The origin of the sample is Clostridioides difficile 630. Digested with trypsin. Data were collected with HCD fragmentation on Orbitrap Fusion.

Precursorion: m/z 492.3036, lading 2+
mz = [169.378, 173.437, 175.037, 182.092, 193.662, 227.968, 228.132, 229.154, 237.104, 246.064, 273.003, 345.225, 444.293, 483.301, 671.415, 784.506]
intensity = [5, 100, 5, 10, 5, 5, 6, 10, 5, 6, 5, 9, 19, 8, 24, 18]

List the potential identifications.
1. QAINIVLGR 99%

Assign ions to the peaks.
671.42 y6
444.29 y4
784.51 y7
182.09 b2-H2O
345.23 y3
483.30 precursor-H2O^2+

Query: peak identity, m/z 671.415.
Peak m/z 671.415 -> y6: the last 6 residues (NIVLGR), charge 1+.

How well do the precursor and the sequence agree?
The theoretical value, m/z 492.3035, yields a relative error of +0.3 ppm.

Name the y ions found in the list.
y3, y4, y6 and y7.

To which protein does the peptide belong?
DNA repair protein RadA (radA, Q18CB3), residues 447 to 455.